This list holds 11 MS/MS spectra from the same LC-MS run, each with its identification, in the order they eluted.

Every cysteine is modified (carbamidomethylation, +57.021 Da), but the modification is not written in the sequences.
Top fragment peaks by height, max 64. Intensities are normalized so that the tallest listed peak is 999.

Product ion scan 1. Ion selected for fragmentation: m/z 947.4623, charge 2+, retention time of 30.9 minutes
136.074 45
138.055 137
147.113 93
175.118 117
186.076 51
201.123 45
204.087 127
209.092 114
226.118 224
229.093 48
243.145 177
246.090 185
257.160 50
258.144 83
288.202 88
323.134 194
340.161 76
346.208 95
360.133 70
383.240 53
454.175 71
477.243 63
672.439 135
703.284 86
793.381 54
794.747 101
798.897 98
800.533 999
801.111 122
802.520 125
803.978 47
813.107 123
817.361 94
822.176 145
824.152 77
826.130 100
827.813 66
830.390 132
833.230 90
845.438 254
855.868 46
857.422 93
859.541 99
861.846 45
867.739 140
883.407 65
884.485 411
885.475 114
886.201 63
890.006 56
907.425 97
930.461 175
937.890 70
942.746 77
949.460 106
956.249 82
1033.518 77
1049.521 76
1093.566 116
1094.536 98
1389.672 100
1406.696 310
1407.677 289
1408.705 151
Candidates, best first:
1) MNNKPSTTLNSQTMAQK (0.90)
Matched intensity: 15%
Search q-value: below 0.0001
Residues the ladder does not order: M1-N2, P5-L9, S11-T13, A15-Q16
Peaks accounted for: 147.113 [y1] | 246.090 [b2] | 257.160 [y2-H2O] | 258.144 [y2-NH3] | 346.208 [y3] | 360.133 [b3] | 477.243 [y4] | 793.381 [y7] | 907.425 [y8] | 1389.672 [y13-NH3] | 1406.696 [y13]

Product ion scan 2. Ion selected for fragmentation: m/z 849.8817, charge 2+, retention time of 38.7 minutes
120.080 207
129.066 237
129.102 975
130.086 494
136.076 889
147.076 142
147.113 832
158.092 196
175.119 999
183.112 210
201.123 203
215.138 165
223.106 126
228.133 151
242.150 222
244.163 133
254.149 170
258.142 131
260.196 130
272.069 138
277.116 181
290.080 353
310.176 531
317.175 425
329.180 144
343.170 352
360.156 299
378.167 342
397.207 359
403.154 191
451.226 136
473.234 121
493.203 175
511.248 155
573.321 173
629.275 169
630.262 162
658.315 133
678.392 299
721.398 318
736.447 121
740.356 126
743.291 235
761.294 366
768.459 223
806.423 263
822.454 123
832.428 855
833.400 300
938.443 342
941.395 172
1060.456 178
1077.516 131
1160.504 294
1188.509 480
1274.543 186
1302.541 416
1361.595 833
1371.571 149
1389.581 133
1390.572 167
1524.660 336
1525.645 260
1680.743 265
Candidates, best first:
1) ECWERPTTQNSYK (0.99)
Matched intensity: 44%
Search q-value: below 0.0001
From protein: Tetraspanin (G4VS95)
Species: Schistosoma mansoni
Residues the ladder does not order: E1-C2, W3-R5, P6-T7
Peaks accounted for: 129.102 [y1-H2O] | 130.086 [y1-NH3] | 136.076 [immonium Y] | 147.113 [y1] | 272.069 [b2-H2O] | 290.080 [b2] | 310.176 [y2] | 397.207 [y3] | 493.203 [int. QNSY] | 511.248 [y4] | 740.356 [y6] | 743.291 [b5-H2O] | 761.294 [b5] | 941.395 [b7-H2O] | 1060.456 [b8] | 1188.509 [b9] | 1302.541 [b10] | 1361.595 [a11] | 1371.571 [b11-H2O] | 1389.581 [b11] | 1390.572 [b11 iso1]

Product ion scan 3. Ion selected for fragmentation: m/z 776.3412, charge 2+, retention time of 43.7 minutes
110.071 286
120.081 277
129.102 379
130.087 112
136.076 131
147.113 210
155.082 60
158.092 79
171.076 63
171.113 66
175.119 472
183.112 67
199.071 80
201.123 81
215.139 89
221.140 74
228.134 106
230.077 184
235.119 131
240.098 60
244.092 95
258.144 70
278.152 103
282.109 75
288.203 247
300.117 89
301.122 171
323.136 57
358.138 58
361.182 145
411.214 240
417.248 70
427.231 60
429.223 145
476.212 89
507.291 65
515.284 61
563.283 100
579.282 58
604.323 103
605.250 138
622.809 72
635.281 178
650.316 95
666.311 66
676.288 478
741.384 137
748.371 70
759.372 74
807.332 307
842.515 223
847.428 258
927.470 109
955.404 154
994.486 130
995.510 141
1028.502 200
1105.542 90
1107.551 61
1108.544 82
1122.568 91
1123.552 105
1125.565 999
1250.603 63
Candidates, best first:
1) INEGM[Oxidation]DQINQDMK (0.90)
Matched intensity: 12%
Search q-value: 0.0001
Residues the ladder does not order: I1-N2, E3-Q7, N9-D11
Peaks accounted for: 129.102 [y1-H2O] | 130.087 [y1-NH3] | 147.113 [y1] | 228.134 [b2] | 278.152 [y2] | 635.281 [y5] | 748.371 [y6]

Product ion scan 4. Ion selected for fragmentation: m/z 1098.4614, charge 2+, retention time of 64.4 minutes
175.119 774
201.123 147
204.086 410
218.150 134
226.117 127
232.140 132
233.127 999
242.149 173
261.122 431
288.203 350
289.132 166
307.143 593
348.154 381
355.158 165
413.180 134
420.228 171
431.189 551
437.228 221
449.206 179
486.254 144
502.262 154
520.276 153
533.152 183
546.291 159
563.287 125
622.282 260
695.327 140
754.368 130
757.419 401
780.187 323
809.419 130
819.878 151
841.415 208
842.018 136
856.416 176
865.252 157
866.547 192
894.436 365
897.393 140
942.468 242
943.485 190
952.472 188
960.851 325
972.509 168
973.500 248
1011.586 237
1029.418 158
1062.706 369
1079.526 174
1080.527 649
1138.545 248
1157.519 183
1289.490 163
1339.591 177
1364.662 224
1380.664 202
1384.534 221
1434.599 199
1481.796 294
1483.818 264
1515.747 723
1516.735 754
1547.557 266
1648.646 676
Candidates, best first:
1) PYSTVTDCDKYEDSDLCK (0.99)
Matched intensity: 27%
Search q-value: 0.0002
From protein: Dynein light intermediate chain (A0A3Q0KLQ5)
Species: Schistosoma mansoni
Residues the ladder does not order: P1-Y2, T6-D9, Y11-D13, S14-D15, C17-K18
Peaks accounted for: 233.127 [a2] | 261.122 [b2] | 289.132 [y2-H2O] | 307.143 [y2] | 348.154 [b3] | 420.228 [y3] | 431.189 [b4-H2O] | 449.206 [b4] | 622.282 [y5] | 1029.418 [y8] | 1157.519 [y9] | 1648.646 [y13]

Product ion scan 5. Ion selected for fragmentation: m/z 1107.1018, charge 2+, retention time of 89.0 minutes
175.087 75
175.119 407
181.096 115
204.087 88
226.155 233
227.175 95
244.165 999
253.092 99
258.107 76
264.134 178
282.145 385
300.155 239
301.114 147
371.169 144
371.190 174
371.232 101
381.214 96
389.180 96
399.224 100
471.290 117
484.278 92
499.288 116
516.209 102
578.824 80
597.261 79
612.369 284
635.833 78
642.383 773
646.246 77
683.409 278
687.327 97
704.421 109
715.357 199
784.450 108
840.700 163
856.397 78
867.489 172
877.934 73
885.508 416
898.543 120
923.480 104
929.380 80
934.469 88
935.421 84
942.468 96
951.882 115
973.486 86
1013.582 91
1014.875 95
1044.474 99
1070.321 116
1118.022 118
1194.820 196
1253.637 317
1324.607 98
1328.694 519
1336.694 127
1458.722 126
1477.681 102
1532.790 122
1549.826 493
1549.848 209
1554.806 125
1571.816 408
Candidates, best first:
1) KAGELLATTPSNSTSLPTTVPK (0.90)
Matched intensity: 54%
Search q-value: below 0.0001
From protein: Ubx6(Yeast)-related (G4VBJ2)
Species: Schistosoma mansoni
Residues the ladder does not order: K1-L5, P10-S13, T14-S15, P17-V20, P21-K22
Peaks accounted for: 226.155 [y2-H2O] | 227.175 [int. LL] | 244.165 [y2] | 258.107 [int. AGE] | 282.145 [int. GEL-H2O] | 300.155 [int. GEL] | 371.190 [int. AGEL] | 399.224 [int. TSLP] | 471.290 [a5] | 499.288 [b5] | 612.369 [b6] | 635.833 [b13^2] | 642.383 [y6] | 683.409 [b7] | 784.450 [b8] | 867.489 [b9-H2O] | 885.508 [b9] | 1253.637 [b13-NH3] | 1328.694 [y13] | 1458.722 [b15] | 1554.806 [b16-NH3] | 1571.816 [b16]

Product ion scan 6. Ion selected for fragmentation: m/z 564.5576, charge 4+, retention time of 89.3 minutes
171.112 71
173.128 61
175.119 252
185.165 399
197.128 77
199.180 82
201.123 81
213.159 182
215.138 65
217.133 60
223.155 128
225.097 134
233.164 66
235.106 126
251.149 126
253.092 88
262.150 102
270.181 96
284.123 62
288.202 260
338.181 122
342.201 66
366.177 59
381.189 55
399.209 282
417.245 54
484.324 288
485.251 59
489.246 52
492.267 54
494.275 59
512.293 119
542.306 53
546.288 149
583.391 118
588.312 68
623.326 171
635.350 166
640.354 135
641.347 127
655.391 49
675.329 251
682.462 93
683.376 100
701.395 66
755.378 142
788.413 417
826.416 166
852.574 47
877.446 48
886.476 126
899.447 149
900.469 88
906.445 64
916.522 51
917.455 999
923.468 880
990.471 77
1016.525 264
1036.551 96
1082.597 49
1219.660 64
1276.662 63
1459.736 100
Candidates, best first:
1) KDHIFLQLSHLPADQLHSR (0.99)
Matched intensity: 31%
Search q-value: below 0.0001
From protein: Succinate dehydrogenase [ubiquinone] flavoprotein subunit, mitochondrial (G4LY63)
Species: Schistosoma mansoni
Residues the ladder does not order: K1-H3, F5-S9
Peaks accounted for: 175.119 [y1] | 262.150 [y2] | 284.123 [int. PAD] | 338.181 [int. LSH] | 366.177 [int. DHI] | 381.189 [b3] | 399.209 [y3] | 494.275 [b4] | 512.293 [y4] | 623.326 [b5-H2O] | 640.354 [y5] | 755.378 [y6] | 826.416 [y7] | 906.445 [y8-NH3] | 923.468 [y8] | 1036.551 [y9] | 1082.597 [b9] | 1219.660 [b10]

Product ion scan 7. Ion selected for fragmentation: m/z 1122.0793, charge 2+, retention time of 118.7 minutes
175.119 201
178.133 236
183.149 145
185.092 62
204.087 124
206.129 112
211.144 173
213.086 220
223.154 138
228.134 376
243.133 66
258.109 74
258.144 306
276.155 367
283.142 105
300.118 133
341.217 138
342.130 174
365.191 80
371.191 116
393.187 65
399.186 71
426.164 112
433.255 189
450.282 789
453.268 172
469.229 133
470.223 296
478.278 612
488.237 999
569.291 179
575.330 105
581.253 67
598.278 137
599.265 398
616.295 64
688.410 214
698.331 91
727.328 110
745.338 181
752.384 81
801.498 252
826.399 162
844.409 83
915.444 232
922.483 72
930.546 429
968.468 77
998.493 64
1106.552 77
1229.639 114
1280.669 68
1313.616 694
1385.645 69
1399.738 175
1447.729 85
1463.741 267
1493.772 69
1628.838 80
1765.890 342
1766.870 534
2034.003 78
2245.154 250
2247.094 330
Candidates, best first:
1) LNLHPLLEPSDVAVEQPDEK (0.99)
Matched intensity: 70%
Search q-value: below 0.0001
From protein: Spectrin beta chain (A0A3Q0KNV9)
Species: Schistosoma mansoni
Residues the ladder does not order: L1-N2, P9-D11, P17-D18, E19-K20
Peaks accounted for: 183.149 [int. PL-CO] | 185.092 [int. PS] | 211.144 [int. PL] | 213.086 [int. PD] | 228.134 [b2] | 243.133 [int. LE] | 258.109 [int. EQ] | 258.144 [y2-H2O] | 276.155 [y2] | 300.118 [int. PSD] | 341.217 [b3] | 342.130 [int. PDE] | 365.191 [int. NLH] | 399.186 [int. PSDV] | 450.282 [a4] | 453.268 [int. PLLE] | 470.223 [y4-H2O] | 478.278 [b4] | 488.237 [y4] | 569.291 [int. PSDVAV] | 575.330 [b5] | 598.278 [y5-H2O] | 599.265 [y5-NH3] | 616.295 [y5] | 688.410 [b6] | 727.328 [y6-H2O] | 745.338 [y6] | 801.498 [b7] | 826.399 [y7-H2O] | 844.409 [y7] | 915.444 [y8] | 930.546 [b8] | 1229.639 [b11] | 1313.616 [y12] | 1399.738 [b13] | 1765.890 [y16]

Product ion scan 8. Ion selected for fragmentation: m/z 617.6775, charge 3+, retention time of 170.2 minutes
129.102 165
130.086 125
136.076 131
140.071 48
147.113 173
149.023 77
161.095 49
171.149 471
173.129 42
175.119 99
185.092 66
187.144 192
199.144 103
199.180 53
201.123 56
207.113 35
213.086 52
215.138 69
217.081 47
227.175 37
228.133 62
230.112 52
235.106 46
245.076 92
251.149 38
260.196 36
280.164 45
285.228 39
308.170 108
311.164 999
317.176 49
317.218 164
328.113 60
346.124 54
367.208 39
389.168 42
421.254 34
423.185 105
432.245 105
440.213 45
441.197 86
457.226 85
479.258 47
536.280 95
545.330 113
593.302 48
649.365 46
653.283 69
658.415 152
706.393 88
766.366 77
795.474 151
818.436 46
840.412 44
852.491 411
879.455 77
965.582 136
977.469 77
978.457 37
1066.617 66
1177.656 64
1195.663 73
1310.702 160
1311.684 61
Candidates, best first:
1) VVQTLDETLGHLLDGIK (0.99)
Matched intensity: 46%
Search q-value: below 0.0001
From protein: Putative ectonucleotide pyrophosphatase/phosphodiesterase (G4VRB5)
Species: Schistosoma mansoni
Residues the ladder does not order: Q3-L5
Peaks accounted for: 129.102 [y1-H2O] | 130.086 [y1-NH3] | 147.113 [y1] | 171.149 [a2] | 199.144 [b2] | 260.196 [y2] | 308.170 [int. LGH] | 317.218 [y3] | 328.113 [int. DET-H2O] | 346.124 [int. DET] | 421.254 [int. LGHL] | 432.245 [y4] | 479.258 [int. HLLD] | 545.330 [y5] | 658.415 [y6] | 795.474 [y7] | 818.436 [y15-NH3^2] | 852.491 [y8] | 965.582 [y9] | 1066.617 [y10] | 1177.656 [y11-H2O] | 1195.663 [y11] | 1310.702 [y12]

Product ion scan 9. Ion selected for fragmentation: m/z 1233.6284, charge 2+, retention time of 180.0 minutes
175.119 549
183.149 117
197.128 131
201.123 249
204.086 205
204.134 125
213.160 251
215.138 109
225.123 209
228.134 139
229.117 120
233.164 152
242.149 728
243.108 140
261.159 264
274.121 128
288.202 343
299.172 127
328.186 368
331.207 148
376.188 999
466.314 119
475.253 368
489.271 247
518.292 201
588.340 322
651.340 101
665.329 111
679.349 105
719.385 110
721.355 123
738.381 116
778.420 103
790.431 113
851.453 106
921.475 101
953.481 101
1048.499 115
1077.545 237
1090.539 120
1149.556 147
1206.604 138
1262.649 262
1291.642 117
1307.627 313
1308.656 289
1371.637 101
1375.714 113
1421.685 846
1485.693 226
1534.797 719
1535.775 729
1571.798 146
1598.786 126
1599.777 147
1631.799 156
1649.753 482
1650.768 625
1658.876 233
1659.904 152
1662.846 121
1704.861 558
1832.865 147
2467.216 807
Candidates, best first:
1) IQLTNQGIINTEFSEIM[Oxidation]TELR (0.90)
Matched intensity: 27%
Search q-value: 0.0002
Residues the ladder does not order: I1-Q2, L3-I8, T11-E15, T18-E19
Peaks accounted for: 175.119 [y1] | 225.123 [b2-NH3] | 242.149 [b2] | 288.202 [y2] | 518.292 [y4] | 665.329 [y5] | 738.381 [b7-NH3] | 778.420 [y6] | 851.453 [b8-NH3] | 1206.604 [y10-CH4SO] | 1308.656 [b12-NH3] | 1371.637 [y11] | 1421.685 [y12-CH4SO] | 1485.693 [y12] | 1598.786 [y13] | 1599.777 [y13 iso1]
Looks chimeric with: LFDLVVMPGGMGGSNAMASSELVGK (2+, m/z 1234.11): 204.134 [y2] | 261.159 [b2] | 376.188 [b3] | 489.271 [b4] | 588.340 [b5] | 790.431 [y8] | 921.475 [y9] | 1307.627 [y14] | 1649.753 [y18]

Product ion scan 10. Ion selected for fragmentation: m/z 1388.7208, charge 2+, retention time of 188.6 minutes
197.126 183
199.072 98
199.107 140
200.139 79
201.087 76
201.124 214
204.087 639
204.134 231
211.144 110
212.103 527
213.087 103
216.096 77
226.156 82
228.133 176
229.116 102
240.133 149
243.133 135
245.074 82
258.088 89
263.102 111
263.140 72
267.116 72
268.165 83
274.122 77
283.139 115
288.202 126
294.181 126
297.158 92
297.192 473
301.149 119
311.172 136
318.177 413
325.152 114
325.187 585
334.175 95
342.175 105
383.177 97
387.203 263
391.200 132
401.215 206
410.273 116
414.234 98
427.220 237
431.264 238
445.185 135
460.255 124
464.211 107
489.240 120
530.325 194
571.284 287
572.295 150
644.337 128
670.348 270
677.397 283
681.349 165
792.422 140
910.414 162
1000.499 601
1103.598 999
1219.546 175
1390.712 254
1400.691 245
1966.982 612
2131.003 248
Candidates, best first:
1) LPGGIYTVSCGNINNLPTIDFVINGK (0.90)
Matched intensity: 46%
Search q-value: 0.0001
Residues the ladder does not order: L1-P2, I5-L16, P17-I19, G25-K26
Peaks accounted for: 204.134 [y2] | 211.144 [b2] | 212.103 [int. PGG] | 228.133 [int. GGI] | 268.165 [b3] | 297.192 [a4] | 301.149 [y3-NH3] | 318.177 [y3] | 325.187 [b4] | 334.175 [int. GIY] | 342.175 [int. NIN] | 391.200 [int. GGIY] | 414.234 [y4-NH3] | 427.220 [int. PTID] | 431.264 [y4] | 445.185 [int. CGNI] | 530.325 [y5] | 677.397 [y6] | 792.422 [y7] | 1103.598 [y10] | 1966.982 [b19-H2O]

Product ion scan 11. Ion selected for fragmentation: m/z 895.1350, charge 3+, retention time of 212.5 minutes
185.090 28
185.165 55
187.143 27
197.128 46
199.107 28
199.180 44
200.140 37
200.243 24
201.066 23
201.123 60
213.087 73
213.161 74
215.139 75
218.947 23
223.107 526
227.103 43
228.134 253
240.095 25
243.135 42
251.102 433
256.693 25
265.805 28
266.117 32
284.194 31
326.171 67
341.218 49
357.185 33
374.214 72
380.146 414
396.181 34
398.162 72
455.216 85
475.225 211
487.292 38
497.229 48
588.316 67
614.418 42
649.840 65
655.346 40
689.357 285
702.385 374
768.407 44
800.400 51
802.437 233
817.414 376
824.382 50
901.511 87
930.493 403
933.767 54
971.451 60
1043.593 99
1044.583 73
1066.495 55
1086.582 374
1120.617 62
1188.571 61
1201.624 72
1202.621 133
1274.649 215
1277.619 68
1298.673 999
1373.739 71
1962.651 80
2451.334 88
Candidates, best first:
1) LNLSDPEVESLLVACILDNTIQAR (0.90)
Matched intensity: 28%
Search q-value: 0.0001
From protein: COP9 signalosome complex subunit 2 (G4V8G0)
Species: Schistosoma mansoni
Residues the ladder does not order: L1-N2, S4-L12, A14-C15, N19-T20, Q22-R24
Peaks accounted for: 200.140 [a2] | 228.134 [b2] | 284.194 [int. LVA] | 326.171 [int. PEV] | 341.218 [b3] | 357.185 [y3-NH3] | 374.214 [y3] | 487.292 [y4] | 702.385 [y6] | 800.400 [y7-NH3] | 817.414 [y7] | 930.493 [y8] | 1043.593 [y9] | 1066.495 [b10-H2O] | 1274.649 [y11] | 1373.739 [y12]

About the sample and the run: The biological source of the sample is Schistosoma mansoni. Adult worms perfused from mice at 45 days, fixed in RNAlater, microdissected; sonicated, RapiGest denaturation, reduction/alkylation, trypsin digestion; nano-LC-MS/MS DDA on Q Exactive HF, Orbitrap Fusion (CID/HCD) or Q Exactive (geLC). Proteolysis: trypsin.